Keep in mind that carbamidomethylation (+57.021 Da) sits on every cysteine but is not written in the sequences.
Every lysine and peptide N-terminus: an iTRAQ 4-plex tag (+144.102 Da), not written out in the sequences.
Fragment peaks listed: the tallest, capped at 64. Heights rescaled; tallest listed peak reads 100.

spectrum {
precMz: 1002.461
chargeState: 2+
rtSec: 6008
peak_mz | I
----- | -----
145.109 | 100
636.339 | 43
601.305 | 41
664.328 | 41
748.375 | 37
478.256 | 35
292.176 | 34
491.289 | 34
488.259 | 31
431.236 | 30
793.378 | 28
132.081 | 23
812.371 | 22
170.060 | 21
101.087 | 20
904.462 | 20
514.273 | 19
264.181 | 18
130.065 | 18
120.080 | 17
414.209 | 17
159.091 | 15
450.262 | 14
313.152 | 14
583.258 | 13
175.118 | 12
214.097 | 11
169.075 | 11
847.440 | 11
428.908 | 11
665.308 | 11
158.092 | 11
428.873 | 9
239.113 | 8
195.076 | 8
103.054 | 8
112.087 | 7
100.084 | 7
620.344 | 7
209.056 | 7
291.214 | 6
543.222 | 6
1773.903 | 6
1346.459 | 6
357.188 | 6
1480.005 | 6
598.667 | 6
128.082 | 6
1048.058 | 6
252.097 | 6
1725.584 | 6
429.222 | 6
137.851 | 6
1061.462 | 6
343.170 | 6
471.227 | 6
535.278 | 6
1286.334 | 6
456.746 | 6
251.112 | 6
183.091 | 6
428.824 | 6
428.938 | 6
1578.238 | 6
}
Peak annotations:
mz,ion
112.087,immonium R-NH3
120.080,immonium F
145.109,cleaved tag
158.092,y1-NH3
159.091,immonium W
175.118,y1
264.181,a1
292.176,b1
414.209,y3-NH3
431.236,y3
450.262,a2
478.256,b2
514.273,y4-CH4SO
601.305,y5-CH4SO
636.339,a3
665.308,y5
748.375,y6-CH4SO
793.378,b4
812.371,y6
847.440,y7-CH4SO
904.462,y8-CH4SO
Sequence: FWWENEGVFSM(ox)QQR
Est. probability: 99%
Calculated mass: 2002.9118 Da
Intensity explained: 55%
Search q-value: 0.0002
Organism: Homo sapiens
Stretches of unproven order: W3-E4, N5-V8, S10-M11

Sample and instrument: The sample comes from Homo sapiens. Recorded for this sample: material: brain vessel tissue; groups in itraq mix: control and three intracranial aneurysm subgroups (pooled). Digestion protease: trypsin. Run on LTQ Orbitrap, fragmented with HCD.